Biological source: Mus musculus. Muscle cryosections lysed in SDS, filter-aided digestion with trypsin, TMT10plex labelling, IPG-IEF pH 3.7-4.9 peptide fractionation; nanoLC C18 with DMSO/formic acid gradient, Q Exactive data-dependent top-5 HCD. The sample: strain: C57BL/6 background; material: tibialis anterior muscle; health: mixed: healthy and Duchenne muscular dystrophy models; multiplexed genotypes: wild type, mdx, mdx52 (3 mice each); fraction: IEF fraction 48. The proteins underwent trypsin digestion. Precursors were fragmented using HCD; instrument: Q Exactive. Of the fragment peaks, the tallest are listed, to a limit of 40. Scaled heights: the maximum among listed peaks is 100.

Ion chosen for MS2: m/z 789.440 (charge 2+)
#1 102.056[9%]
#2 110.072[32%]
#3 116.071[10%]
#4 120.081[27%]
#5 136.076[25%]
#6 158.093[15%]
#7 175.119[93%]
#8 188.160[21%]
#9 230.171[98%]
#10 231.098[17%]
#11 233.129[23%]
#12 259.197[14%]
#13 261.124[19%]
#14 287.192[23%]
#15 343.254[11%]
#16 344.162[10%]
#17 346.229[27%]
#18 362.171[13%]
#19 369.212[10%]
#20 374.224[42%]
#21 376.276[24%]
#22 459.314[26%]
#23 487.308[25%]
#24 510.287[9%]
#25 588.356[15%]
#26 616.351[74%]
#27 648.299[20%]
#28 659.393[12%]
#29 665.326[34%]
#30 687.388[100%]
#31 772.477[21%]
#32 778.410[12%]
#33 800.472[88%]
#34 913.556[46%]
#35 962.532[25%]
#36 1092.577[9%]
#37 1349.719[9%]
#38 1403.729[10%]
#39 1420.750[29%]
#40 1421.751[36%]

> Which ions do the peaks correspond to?
175.119  y1
665.326  y5
778.410  y6
962.532  y8
287.192  b1
374.224  b2
487.308  b3
616.351  b4
687.388  b5
800.472  b6
913.556  b7
158.093  y1-17
648.299  y5-17
259.197  a1
346.229  a2
459.314  a3
588.356  a4
659.393  a5
772.477  a6
231.098  internal-TE
233.129  internal-PY-28
261.124  internal-PY
344.162  internal-PYT-18
362.171  internal-PYT
102.056  immonium E
136.076  immonium Y
230.171  whole tag

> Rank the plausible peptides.
* [TMT6plex]-GSLEALLPYTER	0.99

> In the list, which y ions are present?
y1, y5, y6 and y8.

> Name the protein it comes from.
Transducin beta-like protein 3 (Tbl3, Q8C4J7), residues 755 to 766.